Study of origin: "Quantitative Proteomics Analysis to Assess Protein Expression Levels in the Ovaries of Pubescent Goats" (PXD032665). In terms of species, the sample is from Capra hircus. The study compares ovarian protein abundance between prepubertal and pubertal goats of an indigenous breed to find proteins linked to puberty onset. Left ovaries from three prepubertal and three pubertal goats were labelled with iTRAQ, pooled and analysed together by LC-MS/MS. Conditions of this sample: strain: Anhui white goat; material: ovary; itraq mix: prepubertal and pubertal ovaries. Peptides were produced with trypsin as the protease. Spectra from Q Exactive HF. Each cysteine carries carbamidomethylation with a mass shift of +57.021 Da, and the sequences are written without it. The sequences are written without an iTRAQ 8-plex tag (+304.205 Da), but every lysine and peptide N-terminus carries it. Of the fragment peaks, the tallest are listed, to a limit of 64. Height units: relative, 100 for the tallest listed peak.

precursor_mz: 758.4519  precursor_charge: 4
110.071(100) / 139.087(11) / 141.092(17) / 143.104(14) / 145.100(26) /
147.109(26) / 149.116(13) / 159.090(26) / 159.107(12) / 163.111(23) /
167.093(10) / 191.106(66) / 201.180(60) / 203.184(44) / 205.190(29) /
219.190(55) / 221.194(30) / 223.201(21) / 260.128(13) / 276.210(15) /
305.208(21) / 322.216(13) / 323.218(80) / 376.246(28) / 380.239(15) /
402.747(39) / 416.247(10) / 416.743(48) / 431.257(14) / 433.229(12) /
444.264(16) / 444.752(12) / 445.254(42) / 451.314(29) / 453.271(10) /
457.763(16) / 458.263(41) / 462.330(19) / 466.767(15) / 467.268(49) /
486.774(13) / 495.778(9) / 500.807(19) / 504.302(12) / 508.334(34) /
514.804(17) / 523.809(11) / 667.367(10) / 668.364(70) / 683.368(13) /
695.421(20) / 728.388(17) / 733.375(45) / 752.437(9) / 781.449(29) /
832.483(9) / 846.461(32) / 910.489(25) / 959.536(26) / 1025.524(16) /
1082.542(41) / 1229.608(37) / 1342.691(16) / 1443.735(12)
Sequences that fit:
1. AQNDLIWNVKDELKK [90%]
Chemical formula: C109[13C]28H228N34[15N]4O37 | Calculated monoisotopic mass: 3029.7948 Da | Precursor mass error: -5.4 ppm | Matched intensity: 13% | Observed mass: 3029.778 Da
Annotated peaks: 733.375: b4, 846.461: b5, 451.314: y1, 376.246: b1, 159.090: immonium W, 959.536: b6, 305.208: whole tag, 504.302: b2